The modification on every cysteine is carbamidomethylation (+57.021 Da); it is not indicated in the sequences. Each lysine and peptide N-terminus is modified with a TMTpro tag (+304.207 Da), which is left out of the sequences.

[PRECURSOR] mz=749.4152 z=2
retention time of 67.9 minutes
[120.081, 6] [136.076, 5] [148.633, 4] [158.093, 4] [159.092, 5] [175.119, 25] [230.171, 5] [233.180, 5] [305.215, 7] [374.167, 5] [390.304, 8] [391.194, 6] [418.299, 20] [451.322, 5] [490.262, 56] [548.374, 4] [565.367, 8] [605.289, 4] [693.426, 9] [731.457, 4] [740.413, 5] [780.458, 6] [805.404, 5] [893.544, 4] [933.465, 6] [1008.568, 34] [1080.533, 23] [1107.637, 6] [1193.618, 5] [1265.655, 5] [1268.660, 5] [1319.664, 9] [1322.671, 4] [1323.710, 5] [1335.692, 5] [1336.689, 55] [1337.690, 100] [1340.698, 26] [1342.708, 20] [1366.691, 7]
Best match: LFQSLDVSER
Confidence: near certain
Modifications: only the fixed ones
Formula: C60[13C]7H109N15[15N]2O21
Calculated monoisotopic mass: 1496.8159 Da
Explained intensity: 48%
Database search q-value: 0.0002
Species: Mus musculus
Precursor neutral mass: 1496.816 Da
Residues whose order the peaks leave open: S8-E9
Annotated peaks: immonium F (120.08), y1-NH3 (158.09), y1 (175.12), intact tag (305.22), y3-NH3 (374.17), a1 (390.30), y3 (391.19), b1 (418.30), y4 (490.26), b2 (565.37), y5 (605.29), b3 (693.43), prec-H2O²⁺ (740.41), b4 (780.46), y7 (805.40), b5 (893.54), y8 (933.47), b6 (1008.57), y9 (1080.53), b7 (1107.64), b9 (1323.71)

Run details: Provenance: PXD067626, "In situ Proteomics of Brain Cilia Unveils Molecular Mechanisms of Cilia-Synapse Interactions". Sample species: Mus musculus. Recorded for this sample: extract: streptavidin-enriched biotinylated proteins; fraction: fraction 6. enzyme=trypsin. Fragmentation type: HCD.